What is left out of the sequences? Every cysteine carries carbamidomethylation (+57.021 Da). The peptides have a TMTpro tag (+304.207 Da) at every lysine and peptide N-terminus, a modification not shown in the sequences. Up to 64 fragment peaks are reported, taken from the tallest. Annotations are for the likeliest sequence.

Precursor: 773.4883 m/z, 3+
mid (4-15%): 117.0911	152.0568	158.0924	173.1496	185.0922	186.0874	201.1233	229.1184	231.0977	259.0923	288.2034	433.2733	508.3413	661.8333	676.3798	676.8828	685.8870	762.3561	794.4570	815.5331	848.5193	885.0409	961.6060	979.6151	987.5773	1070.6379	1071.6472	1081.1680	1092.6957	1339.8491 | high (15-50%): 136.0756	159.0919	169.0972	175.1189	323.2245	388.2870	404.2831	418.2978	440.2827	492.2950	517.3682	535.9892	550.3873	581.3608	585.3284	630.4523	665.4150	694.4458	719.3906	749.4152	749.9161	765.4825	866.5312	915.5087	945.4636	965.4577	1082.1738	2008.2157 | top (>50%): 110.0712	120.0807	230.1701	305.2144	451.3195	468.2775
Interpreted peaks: 451.32 [y1], 550.39 [y2], 665.42 [y3], 794.46 [y4], 1339.85 [y6], 468.28 [b1], 581.36 [b2], 694.45 [b3], 765.48 [b4], 866.53 [b5], 979.62 [b6], 1092.70 [b7], 885.04 [b10(2+)], 848.52 [b5-H2O], 961.61 [b6-H2O], 440.28 [a1], 136.08 [imm Y], 305.21 [cleaved tag]
Proposed sequence: YILATLLKEDVK
Reliability: 99%
Modifications: only the fixed ones; Formula: C90[13C]21H187N17[15N]6O28; Explained intensity: 34%; Bonds covered: 11 of 11; From protein: Aspartate--tRNA ligase, mitochondrial (DARS2, Q6PI48); Protein positions: 551-562; Protein's organism: Homo sapiens; Order not fixed by the main ion series: none

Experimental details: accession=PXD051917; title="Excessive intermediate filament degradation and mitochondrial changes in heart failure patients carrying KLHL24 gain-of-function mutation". The sample was sourced from Homo sapiens. Cleaved with trypsin. Peptides were fragmented with HCD and the spectra were recorded on Orbitrap Exploris 480.